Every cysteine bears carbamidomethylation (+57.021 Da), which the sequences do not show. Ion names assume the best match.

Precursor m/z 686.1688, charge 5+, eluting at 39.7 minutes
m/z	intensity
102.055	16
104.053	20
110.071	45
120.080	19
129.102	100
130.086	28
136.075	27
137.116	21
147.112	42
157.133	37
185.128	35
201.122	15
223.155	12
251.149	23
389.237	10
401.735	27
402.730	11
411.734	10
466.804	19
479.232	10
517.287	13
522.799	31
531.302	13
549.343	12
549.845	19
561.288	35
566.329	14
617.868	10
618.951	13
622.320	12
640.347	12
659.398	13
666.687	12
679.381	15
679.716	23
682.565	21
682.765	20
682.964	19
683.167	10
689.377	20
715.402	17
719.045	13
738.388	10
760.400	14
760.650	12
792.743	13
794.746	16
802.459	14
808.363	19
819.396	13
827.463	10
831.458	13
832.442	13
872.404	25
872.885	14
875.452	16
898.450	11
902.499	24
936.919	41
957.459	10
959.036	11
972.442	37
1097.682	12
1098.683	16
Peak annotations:
102.055 Imm-E
104.053 Imm-M
110.071 Imm-H
120.080 b2-NH3++
129.102 y1-H2O
130.086 y1-NH3
136.075 Imm-Y
147.112 y1
389.237 y3
401.735 y7++
402.730 b6-H2O++
411.734 b6++
522.799 y9++
531.302 b4
561.288 y5
659.398 b5
682.565 prec-NH3^5
682.765 prec-NH3^5 isotope
682.964 prec-NH3^5 2nd isotope
683.167 prec-NH3^5 3rd isotope
689.377 y6
715.402 b11++
794.746 b19+++
802.459 y7
832.442 b20+++
875.452 b21+++
898.450 b14-NH3++
Peptide call: RVFQKYTKYSKHDMNKVLDLELKGDIEK via the M+1 peak (highly likely)
PTMs: none; Theoretical neutral mass: 3424.8177 Da; Matched intensity: 50%; Source protein: Annexin A1 (ANXA1, P04083); Residues: 235-262; Protein's organism: Homo sapiens; Measured neutral mass: 3425.808 Da (M+1 peak); Order taken from the database: R1-Q4, T7-K11, H12-D19, G24-D25, I26-E27

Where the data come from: Sample organism: Homo sapiens. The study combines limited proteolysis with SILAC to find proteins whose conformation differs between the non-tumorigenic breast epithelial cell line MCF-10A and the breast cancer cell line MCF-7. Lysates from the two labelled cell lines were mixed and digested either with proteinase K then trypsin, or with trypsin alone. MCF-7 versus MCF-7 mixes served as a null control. SILAC-labelled cell lysates mixed, limited proteolysis with proteinase K followed by trypsin (double digestion) or trypsin only (single digestion); bottom-up LC-MS/MS on a Q Exactive, three technical injections per biological replicate. The sample: material: cell lysate; method: SILAC, Q Exactive; silac pair: MCF-10A vs MCF-7. Proteins were subjected to digestion with trypsin. Ions fragmented via HCD.